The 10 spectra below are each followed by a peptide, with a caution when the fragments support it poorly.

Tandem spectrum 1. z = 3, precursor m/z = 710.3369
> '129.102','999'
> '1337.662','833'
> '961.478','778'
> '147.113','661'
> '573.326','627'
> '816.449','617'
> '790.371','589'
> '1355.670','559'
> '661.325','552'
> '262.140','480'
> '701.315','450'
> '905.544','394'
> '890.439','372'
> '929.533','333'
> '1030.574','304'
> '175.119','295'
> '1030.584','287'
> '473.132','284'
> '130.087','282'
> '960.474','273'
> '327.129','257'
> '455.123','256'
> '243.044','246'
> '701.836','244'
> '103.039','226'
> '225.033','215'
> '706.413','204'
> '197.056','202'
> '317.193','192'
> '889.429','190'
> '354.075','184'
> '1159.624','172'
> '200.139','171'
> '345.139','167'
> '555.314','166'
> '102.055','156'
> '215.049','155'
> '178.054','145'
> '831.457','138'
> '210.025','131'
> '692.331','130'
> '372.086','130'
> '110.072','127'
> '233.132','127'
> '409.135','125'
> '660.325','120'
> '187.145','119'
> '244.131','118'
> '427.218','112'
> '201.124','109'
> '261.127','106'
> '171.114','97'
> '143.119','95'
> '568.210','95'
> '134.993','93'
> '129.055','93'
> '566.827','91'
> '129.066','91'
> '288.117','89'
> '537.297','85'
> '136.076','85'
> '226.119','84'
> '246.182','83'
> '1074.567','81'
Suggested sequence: none found

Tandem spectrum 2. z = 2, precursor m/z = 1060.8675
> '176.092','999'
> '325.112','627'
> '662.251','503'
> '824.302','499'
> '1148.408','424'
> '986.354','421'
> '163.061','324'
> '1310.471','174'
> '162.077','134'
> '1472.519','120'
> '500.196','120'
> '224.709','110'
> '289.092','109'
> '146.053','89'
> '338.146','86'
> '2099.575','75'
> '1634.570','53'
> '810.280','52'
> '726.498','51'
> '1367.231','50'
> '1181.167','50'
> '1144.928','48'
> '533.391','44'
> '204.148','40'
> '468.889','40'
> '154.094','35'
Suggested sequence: no peptide assigned

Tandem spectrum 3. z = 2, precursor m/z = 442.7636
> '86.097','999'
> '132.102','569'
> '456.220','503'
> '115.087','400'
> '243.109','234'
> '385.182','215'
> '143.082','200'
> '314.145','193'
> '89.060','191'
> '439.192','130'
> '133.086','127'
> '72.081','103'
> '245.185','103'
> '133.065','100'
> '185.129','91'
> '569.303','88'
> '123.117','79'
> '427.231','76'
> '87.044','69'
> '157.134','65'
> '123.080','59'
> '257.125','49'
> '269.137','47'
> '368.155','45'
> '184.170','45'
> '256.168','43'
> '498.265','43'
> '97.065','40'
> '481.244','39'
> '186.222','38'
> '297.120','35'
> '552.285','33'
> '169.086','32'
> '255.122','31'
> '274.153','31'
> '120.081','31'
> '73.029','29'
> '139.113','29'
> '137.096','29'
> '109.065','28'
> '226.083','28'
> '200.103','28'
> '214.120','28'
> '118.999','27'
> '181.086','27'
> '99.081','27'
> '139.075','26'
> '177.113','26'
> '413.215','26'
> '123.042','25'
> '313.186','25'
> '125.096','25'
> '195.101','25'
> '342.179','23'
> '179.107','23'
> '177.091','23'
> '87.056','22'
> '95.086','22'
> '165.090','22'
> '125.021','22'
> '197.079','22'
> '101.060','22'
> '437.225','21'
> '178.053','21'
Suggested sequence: not identified

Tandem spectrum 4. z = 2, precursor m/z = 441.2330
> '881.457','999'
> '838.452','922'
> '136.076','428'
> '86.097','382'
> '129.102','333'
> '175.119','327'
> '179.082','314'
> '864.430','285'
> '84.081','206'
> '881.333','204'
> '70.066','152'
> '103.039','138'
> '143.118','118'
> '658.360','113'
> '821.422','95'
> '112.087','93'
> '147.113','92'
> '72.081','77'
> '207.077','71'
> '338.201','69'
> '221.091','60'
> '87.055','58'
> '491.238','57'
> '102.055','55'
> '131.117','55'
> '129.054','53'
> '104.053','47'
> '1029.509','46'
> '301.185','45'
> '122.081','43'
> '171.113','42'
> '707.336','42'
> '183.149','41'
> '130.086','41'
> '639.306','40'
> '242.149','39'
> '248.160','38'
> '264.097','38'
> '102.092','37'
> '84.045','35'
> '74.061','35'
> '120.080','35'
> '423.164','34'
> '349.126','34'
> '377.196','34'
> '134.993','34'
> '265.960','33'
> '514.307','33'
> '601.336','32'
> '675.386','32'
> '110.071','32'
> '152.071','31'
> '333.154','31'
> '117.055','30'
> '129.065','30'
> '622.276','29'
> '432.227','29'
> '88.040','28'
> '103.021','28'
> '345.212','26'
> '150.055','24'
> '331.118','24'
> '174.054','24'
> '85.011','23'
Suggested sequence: unknown

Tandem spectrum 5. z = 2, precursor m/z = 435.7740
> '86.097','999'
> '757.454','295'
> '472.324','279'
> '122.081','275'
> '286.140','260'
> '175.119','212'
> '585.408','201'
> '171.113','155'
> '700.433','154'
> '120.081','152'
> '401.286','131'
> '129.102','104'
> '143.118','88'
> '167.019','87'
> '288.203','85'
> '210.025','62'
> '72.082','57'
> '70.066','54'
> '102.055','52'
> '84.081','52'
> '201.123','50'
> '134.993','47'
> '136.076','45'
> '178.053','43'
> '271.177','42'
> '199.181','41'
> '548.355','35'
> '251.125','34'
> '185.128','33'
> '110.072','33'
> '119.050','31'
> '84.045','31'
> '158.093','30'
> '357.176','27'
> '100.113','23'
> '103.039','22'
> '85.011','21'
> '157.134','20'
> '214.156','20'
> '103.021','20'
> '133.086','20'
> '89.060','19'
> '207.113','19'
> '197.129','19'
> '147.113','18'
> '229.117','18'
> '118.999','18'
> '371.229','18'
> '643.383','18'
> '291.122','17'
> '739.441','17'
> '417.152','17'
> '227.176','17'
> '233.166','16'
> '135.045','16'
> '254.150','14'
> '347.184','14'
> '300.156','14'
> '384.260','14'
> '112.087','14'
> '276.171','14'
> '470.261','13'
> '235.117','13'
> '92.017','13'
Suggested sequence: LGDLALLR
Estimated probability: 98%
Other candidates: nothing close
Theoretical neutral mass: 869.5335 Da
Precursor error: -0.0 ppm
Residues the ladder does not order: none
Marked peaks:
ion	m/z
L/I immonium	86.097
y7	757.454
y4	472.324
b3	286.140
y1	175.119
y5	585.408
b2	171.113
y6	700.433
y3	401.286
a2	143.118
y2	288.203
internal DL-CO	201.123
y2-NH3	271.177
internal LL-CO	199.181
internal LA	185.128
y1-NH3	158.093
internal GDLA	357.176
internal LA-CO	157.134
internal DL	229.117
y7-H2O	739.441
internal LL	227.176
internal DLA	300.156
y3-NH3	384.260
R-NH3 immonium	112.087
b5	470.261

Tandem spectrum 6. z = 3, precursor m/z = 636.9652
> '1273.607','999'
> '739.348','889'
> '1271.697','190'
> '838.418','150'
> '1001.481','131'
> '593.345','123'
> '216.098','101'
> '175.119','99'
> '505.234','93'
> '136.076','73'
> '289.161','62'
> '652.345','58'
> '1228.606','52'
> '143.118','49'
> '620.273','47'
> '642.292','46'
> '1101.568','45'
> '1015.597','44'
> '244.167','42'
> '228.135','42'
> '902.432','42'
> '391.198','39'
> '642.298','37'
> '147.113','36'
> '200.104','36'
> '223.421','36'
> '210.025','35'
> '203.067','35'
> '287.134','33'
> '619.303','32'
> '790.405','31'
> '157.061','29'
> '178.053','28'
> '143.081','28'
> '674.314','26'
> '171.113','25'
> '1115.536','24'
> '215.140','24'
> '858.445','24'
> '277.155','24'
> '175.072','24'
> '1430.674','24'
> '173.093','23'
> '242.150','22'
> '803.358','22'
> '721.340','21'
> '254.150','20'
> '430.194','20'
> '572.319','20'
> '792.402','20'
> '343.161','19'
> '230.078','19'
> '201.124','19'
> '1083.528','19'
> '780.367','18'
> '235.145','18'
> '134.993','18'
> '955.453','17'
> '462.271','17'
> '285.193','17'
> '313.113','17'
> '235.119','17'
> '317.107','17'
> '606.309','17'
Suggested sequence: none found

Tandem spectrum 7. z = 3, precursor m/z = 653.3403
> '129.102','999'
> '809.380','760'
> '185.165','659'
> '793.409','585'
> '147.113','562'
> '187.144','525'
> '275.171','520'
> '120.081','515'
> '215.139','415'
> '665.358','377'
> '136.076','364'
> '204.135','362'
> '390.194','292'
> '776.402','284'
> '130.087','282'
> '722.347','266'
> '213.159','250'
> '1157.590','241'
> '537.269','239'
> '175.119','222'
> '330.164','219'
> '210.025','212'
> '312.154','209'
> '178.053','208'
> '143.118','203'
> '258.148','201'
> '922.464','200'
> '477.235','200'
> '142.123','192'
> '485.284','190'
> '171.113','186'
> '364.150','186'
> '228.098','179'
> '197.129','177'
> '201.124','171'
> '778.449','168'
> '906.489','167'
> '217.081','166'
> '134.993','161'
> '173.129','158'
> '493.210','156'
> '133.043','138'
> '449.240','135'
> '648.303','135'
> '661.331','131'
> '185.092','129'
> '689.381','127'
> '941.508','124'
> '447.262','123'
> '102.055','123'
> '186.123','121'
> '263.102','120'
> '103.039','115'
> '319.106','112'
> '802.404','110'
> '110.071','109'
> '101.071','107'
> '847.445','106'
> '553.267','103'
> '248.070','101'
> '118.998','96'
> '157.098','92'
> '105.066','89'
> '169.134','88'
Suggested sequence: unknown

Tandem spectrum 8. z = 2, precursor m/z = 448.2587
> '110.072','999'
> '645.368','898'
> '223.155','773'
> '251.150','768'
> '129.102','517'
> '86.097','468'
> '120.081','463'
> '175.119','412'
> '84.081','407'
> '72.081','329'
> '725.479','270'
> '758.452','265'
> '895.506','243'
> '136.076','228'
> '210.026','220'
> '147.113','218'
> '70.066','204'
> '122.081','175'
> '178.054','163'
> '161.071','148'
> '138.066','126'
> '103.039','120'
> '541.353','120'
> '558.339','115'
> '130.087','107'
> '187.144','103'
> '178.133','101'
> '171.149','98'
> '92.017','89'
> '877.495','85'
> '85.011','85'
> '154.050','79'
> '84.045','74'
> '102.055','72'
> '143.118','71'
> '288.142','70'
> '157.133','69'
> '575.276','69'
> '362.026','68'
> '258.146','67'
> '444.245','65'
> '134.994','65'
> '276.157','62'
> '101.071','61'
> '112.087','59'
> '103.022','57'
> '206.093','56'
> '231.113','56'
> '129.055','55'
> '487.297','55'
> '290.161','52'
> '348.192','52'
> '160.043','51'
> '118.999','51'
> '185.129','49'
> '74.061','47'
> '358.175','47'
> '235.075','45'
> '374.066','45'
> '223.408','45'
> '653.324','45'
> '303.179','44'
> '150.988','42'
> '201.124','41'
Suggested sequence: HLSAAGAIR
Estimated probability: 60%
Other candidates: HLAQSLAR (confidence 15%); HLSQLAAR (confidence 5%); something else (confidence 20%)
The fragments do not clearly separate these candidates.
Marked peaks (first sequence):
ion	m/z
H immonium	110.072
y7	645.368
a2	223.155
b2	251.150
L/I immonium	86.097
y1	175.119
y8	758.452
precursor	895.506
y6	558.339
internal AI-CO	157.133
R-NH3 immonium	112.087
y5	487.297
internal AI	185.129
internal LS	201.124

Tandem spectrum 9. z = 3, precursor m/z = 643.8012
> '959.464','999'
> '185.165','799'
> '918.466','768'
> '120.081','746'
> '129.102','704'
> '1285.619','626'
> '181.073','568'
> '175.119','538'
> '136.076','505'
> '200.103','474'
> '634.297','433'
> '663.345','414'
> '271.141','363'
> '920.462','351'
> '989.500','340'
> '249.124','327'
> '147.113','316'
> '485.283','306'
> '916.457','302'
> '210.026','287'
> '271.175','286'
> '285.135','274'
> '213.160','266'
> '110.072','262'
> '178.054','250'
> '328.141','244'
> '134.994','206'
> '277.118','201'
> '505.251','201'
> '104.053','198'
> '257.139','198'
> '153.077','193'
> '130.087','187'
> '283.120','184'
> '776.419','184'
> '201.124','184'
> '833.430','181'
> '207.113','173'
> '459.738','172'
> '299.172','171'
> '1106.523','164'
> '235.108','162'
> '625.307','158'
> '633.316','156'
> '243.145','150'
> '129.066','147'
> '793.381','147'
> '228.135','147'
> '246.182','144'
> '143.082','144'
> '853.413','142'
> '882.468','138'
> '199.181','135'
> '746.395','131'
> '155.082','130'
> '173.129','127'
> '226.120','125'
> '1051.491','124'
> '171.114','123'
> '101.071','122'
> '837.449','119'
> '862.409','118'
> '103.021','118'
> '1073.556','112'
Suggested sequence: no reliable match

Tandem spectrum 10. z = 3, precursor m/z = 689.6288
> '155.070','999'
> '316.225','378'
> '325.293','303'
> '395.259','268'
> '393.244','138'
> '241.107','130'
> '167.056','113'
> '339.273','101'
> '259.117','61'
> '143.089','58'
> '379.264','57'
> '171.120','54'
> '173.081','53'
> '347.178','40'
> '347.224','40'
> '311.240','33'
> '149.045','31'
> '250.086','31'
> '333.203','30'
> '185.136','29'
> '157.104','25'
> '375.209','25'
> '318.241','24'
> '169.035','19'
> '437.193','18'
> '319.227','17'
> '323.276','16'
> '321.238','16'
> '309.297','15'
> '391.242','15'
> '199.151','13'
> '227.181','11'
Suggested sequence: unassigned

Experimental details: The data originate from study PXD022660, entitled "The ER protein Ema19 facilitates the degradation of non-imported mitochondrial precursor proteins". The study covers Chlamydomonas reinhardtii and Saccharomyces cerevisiae. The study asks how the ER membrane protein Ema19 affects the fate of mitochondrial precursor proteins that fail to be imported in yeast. Yeast grown in full glucose medium, glass-bead lysis, GFP-Trap pull-down, on-bead trypsin digest, C18 stage tips; 30 cm C18 column, 90 min gradient, Q Exactive HF, data-dependent top15 HCD. Digest: trypsin. These spectra were measured on Q Exactive HF. These are deconvoluted peaks, so an ion of higher charge, the precursor included, can appear at its 1+ m/z.